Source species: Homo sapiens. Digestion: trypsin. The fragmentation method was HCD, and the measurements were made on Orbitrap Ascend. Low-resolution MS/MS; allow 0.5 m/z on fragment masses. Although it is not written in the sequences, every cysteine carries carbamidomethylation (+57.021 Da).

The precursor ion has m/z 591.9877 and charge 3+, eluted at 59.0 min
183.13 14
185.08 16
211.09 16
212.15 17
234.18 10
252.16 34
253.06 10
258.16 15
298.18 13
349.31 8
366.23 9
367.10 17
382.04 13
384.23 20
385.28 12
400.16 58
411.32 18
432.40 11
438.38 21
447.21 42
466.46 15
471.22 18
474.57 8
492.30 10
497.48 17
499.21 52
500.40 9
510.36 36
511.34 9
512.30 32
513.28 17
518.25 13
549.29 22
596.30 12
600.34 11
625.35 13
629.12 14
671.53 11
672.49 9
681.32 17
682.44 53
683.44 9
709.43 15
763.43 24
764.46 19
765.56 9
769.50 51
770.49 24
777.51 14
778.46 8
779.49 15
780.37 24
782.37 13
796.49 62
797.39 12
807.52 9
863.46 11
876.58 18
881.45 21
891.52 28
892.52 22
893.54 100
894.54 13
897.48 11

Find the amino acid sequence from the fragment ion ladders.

The precursor sits at m/z 591.9877 with charge 3+, so the neutral mass is 1772.941 Da.

With water plus a proton (19.018) as the starting point, the y ladder from the C-terminus reads:
y 185.08: +166.06 = an open gap
y 298.18: +113.10 = L/I
y 411.32: +113.14 = L/I
y 510.36: +99.04 = V
y 625.35: +114.99 = D
y 682.44: +57.09 = G
y 796.49: +114.05 = N
y 893.54: +97.05 = P
From the last y ion to the intact peptide (MH+): 880.41 = an open gap

The b-ion series, read from the N-terminus, with a start of 1.007 (one proton):
b 400.16: +399.15 = an open gap
b 499.21: +99.05 = V
b 596.30: +97.09 = P
b 709.43: +113.13 = L/I
b 780.37: +70.94 = A
b 881.45: +101.08 = T

So far the sequence reads <399.15>VPLATPNGDVLL<166.06>, with masses in place of the unread parts. L is written for L/I.

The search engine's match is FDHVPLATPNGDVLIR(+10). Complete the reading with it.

FDH accounts for the 399.15 gap (calc. 399.154).
R(+10) accounts for the 166.06 gap (calc. 166.109).
The peptide's calculated mass is 1772.945 Da.

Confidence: 99%
Matched peaks:
893.54	y8
796.49	y7
400.16	b3
682.44	y6
499.21	b4
447.21	y8(2+)
510.36	y4
780.37	b7
881.45	b8
411.32	y3
471.22	a4
185.08	y1
709.43	b6
625.35	y5
894.54	y8 iso1
298.18	y2
596.30	b5
797.39	y7 iso1
432.40	b8-H2O(2+)
863.46	b8-H2O
511.34	y4 iso1
683.44	y6 iso1
500.40	b4 iso1